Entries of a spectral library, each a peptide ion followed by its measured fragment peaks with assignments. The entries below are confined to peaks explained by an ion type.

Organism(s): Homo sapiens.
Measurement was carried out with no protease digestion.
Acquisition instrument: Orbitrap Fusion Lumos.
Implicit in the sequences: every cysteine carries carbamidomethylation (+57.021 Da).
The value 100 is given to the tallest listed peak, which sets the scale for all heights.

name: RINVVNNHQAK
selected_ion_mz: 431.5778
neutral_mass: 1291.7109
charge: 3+
msms:
- {MZ: 110.071, abundance: 11, ion: "immonium H"}
- {MZ: 129.102, abundance: 39, ion: "y1-H2O"}
- {MZ: 130.086, abundance: 7, ion: "y1-NH3"}
- {MZ: 147.113, abundance: 7, ion: "y1"}
- {MZ: 270.192, abundance: 6, ion: "b2"}
- {MZ: 328.197, abundance: 6, ion: "y3-H2O"}
- {MZ: 329.181, abundance: 6, ion: "y3-NH3"}
- {MZ: 346.208, abundance: 8, ion: "y3"}
- {MZ: 366.151, abundance: 6, ion: "int. NNH"}
- {MZ: 384.234, abundance: 66, ion: "b3"}
- {MZ: 455.308, abundance: 54, ion: "a4"}
- {MZ: 483.267, abundance: 20, ion: "y4"}
- {MZ: 483.303, abundance: 100, ion: "b4"}
- {MZ: 494.209, abundance: 10, ion: "int. NNHQ"}
- {MZ: 554.376, abundance: 7, ion: "a5"}
- {MZ: 580.282, abundance: 7, ion: "y5-NH3"}
- {MZ: 582.371, abundance: 18, ion: "b5"}
- {MZ: 597.310, abundance: 16, ion: "y5"}
- {MZ: 694.326, abundance: 26, ion: "y6-NH3"}
- {MZ: 696.415, abundance: 15, ion: "b6"}
- {MZ: 711.352, abundance: 54, ion: "y6"}
- {MZ: 810.463, abundance: 18, ion: "b7"}
- {MZ: 919.520, abundance: 9, ion: "a8"}
- {MZ: 930.492, abundance: 8, ion: "b8-NH3"}
- {MZ: 947.517, abundance: 20, ion: "b8"}
- {MZ: 1058.546, abundance: 10, ion: "b9-NH3"}
- {MZ: 1075.573, abundance: 18, ion: "b9"}
- {MZ: 1292.713, abundance: 60, ion: "precursor"}
Confidence in the match: 0.99

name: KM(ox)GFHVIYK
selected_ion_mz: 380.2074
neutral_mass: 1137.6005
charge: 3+
msms:
- {MZ: 110.071, abundance: 58, ion: "immonium H"}
- {MZ: 120.081, abundance: 21, ion: "immonium F"}
- {MZ: 129.102, abundance: 72, ion: "y1-H2O"}
- {MZ: 130.086, abundance: 40, ion: "y1-NH3"}
- {MZ: 136.076, abundance: 48, ion: "immonium Y"}
- {MZ: 147.113, abundance: 44, ion: "y1"}
- {MZ: 310.175, abundance: 79, ion: "y2"}
- {MZ: 423.260, abundance: 32, ion: "y3"}
- {MZ: 463.201, abundance: 17, ion: "b4-NH3"}
- {MZ: 522.328, abundance: 30, ion: "y4"}
- {MZ: 553.288, abundance: 25, ion: "b5-CH4SO"}
- {MZ: 589.290, abundance: 39, ion: "a5"}
- {MZ: 600.259, abundance: 63, ion: "b5-NH3"}
- {MZ: 617.286, abundance: 100, ion: "b5"}
- {MZ: 659.386, abundance: 39, ion: "y5"}
- {MZ: 699.329, abundance: 23, ion: "b6-NH3"}
- {MZ: 716.354, abundance: 38, ion: "b6"}
- {MZ: 863.475, abundance: 29, ion: "y7"}
- {MZ: 946.513, abundance: 57, ion: "y8-CH4SO"}
Confidence in the match: 0.99

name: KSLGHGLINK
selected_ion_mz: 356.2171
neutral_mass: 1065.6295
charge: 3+
msms:
- {MZ: 110.071, abundance: 51, ion: "immonium H"}
- {MZ: 129.102, abundance: 100, ion: "y1-H2O"}
- {MZ: 130.086, abundance: 32, ion: "y1-NH3"}
- {MZ: 147.113, abundance: 29, ion: "y1"}
- {MZ: 167.093, abundance: 16, ion: "int. GH-CO"}
- {MZ: 173.128, abundance: 63, ion: "int. SL-CO"}
- {MZ: 195.087, abundance: 18, ion: "int. GH"}
- {MZ: 201.123, abundance: 12, ion: "int. SL"}
- {MZ: 244.129, abundance: 19, ion: "y2-NH3"}
- {MZ: 261.155, abundance: 52, ion: "y2"}
- {MZ: 365.192, abundance: 25, ion: "int. LGHG"}
- {MZ: 374.239, abundance: 20, ion: "y3"}
- {MZ: 395.203, abundance: 15, ion: "int. SLGH"}
- {MZ: 495.302, abundance: 16, ion: "a5"}
- {MZ: 506.272, abundance: 32, ion: "b5-NH3"}
- {MZ: 523.298, abundance: 13, ion: "b5"}
- {MZ: 544.345, abundance: 47, ion: "y5"}
- {MZ: 563.293, abundance: 56, ion: "b6-NH3"}
- {MZ: 580.319, abundance: 32, ion: "b6"}
- {MZ: 665.409, abundance: 26, ion: "a7"}
- {MZ: 676.377, abundance: 37, ion: "b7-NH3"}
- {MZ: 681.403, abundance: 45, ion: "y6"}
- {MZ: 693.404, abundance: 33, ion: "b7"}
- {MZ: 738.425, abundance: 95, ion: "y7"}
- {MZ: 851.513, abundance: 22, ion: "y8"}
- {MZ: 938.539, abundance: 45, ion: "y9"}
Confidence in the match: 0.99

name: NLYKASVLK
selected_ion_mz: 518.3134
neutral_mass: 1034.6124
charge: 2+
msms:
- {MZ: 129.102, abundance: 69, ion: "y1-H2O"}
- {MZ: 130.086, abundance: 3, ion: "y1-NH3"}
- {MZ: 136.076, abundance: 4, ion: "immonium Y"}
- {MZ: 147.112, abundance: 9, ion: "y1"}
- {MZ: 200.139, abundance: 22, ion: "a2"}
- {MZ: 228.134, abundance: 7, ion: "b2"}
- {MZ: 391.197, abundance: 2, ion: "b3"}
- {MZ: 404.749, abundance: 4, ion: "y7++"}
- {MZ: 645.429, abundance: 10, ion: "y6"}
- {MZ: 776.430, abundance: 2, ion: "b7"}
- {MZ: 808.491, abundance: 36, ion: "y7"}
- {MZ: 921.575, abundance: 9, ion: "y8"}
- {MZ: 1035.614, abundance: 100, ion: "precursor"}
Confidence in the match: 0.90
Also possible: VQYEKKIK (0.05)

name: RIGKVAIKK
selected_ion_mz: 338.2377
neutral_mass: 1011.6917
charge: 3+
msms:
- {MZ: 129.102, abundance: 100, ion: "y1-H2O"}
- {MZ: 130.086, abundance: 13, ion: "y1-NH3"}
- {MZ: 147.113, abundance: 13, ion: "y1"}
- {MZ: 171.112, abundance: 3, ion: "int. IG"}
- {MZ: 230.167, abundance: 3, ion: "y4++"}
- {MZ: 242.185, abundance: 7, ion: "int. IK"}
- {MZ: 242.197, abundance: 6, ion: "a2"}
- {MZ: 257.197, abundance: 11, ion: "y2-H2O"}
- {MZ: 258.181, abundance: 5, ion: "y2-NH3"}
- {MZ: 270.192, abundance: 7, ion: "b2"}
- {MZ: 275.207, abundance: 31, ion: "y2"}
- {MZ: 327.213, abundance: 26, ion: "b3"}
- {MZ: 388.292, abundance: 10, ion: "y3"}
- {MZ: 438.282, abundance: 14, ion: "b4-NH3"}
- {MZ: 455.308, abundance: 69, ion: "b4"}
- {MZ: 459.328, abundance: 33, ion: "y4"}
- {MZ: 526.381, abundance: 45, ion: "a5"}
- {MZ: 536.364, abundance: 24, ion: "b5-H2O"}
- {MZ: 554.375, abundance: 29, ion: "b5"}
- {MZ: 558.396, abundance: 8, ion: "y5"}
- {MZ: 597.417, abundance: 23, ion: "a6"}
- {MZ: 625.413, abundance: 10, ion: "b6"}
- {MZ: 710.503, abundance: 29, ion: "a7"}
- {MZ: 738.497, abundance: 3, ion: "b7"}
- {MZ: 1012.695, abundance: 10, ion: "precursor"}
Confidence in the match: 0.99